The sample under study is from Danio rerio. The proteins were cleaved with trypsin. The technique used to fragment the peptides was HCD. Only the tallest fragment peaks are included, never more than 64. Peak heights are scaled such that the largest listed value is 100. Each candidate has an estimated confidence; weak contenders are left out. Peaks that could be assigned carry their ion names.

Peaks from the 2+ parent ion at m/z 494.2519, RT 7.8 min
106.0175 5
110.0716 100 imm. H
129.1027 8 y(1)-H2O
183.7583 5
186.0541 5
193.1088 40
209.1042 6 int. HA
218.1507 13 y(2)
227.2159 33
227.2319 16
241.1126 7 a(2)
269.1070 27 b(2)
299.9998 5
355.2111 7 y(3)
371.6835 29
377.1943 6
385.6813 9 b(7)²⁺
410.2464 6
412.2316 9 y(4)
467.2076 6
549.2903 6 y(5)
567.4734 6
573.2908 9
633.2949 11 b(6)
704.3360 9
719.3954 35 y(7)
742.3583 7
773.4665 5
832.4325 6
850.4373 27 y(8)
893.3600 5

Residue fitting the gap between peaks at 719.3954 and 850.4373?
The difference is 131.0419, which corresponds to methionine (M), residue mass 131.0405.

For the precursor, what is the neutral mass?
With 1.00728 as the proton mass, (m/z − 1.00728) × 2 = 986.489 Da.

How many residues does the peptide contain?
Length: 9 residues.

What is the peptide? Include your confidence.
- HMGLHGHAK - 99%